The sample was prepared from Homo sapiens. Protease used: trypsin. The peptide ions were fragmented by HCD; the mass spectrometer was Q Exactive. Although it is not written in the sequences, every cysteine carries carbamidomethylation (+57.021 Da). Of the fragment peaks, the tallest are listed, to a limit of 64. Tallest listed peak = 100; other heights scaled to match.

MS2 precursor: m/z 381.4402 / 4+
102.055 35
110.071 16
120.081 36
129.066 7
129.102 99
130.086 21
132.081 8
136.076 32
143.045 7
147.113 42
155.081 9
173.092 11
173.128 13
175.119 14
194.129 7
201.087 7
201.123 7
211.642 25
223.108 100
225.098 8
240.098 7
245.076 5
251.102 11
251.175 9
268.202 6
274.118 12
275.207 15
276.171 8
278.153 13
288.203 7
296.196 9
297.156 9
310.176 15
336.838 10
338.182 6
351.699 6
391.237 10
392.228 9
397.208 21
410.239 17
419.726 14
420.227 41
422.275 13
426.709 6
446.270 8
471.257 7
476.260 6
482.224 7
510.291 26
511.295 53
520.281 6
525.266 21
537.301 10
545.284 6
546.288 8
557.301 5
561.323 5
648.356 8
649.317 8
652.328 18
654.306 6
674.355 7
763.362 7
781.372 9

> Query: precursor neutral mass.
The expression (m/z − 1.00728) × 4 evaluates to 1521.732 Da.

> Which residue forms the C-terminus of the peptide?
Lysine (K).

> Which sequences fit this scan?
QGKLDEAEDDFKK
Certainty: 99%

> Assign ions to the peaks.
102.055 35 Imm-E
110.071 16 ?
120.081 36 Imm-F
129.066 7 ?
129.102 99 y1-H2O
130.086 21 y1-NH3
132.081 8 ?
136.076 32 ?
143.045 7 ?
147.113 42 y1
155.081 9 ?
173.092 11 ?
173.128 13 ?
175.119 14 ?
194.129 7 ?
201.087 7 ?
201.123 7 ?
211.642 25 y3++
223.108 100 ?
225.098 8 ?
240.098 7 ?
245.076 5 ?
251.102 11 ?
251.175 9 ?
268.202 6 ?
274.118 12 ?
275.207 15 y2
276.171 8 ?
278.153 13 ?
288.203 7 ?
296.196 9 ?
297.156 9 b3-NH3
310.176 15 ?
336.838 10 ?
338.182 6 ?
351.699 6 ?
391.237 10 ?
392.228 9 ?
397.208 21 ?
410.239 17 b4-NH3
419.726 14 ?
420.227 41 ?
422.275 13 y3
426.709 6 y7++
446.270 8 ?
471.257 7 ?
476.260 6 ?
482.224 7 y8-H2O++
510.291 26 ?
511.295 53 ?
520.281 6 y4-NH3
525.266 21 b5-NH3
537.301 10 y4
545.284 6 ?
546.288 8 ?
557.301 5 ?
561.323 5 ?
648.356 8 ?
649.317 8 ?
652.328 18 y5
654.306 6 b6-NH3
674.355 7 ?
763.362 7 y6-H2O
781.372 9 y6

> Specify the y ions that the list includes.
y1, y2, y3, y4, y5, y6 and y7.

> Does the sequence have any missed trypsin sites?
2 (after K3 and K12).

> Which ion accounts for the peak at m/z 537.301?
The ion y4 gives the peak at m/z 537.301; it corresponds to the last 4 residues (DFKK), charge 1+.

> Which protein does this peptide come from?
DnaJ homolog subfamily C member 3 (DNAJC3, Q13217), residues 118 to 130.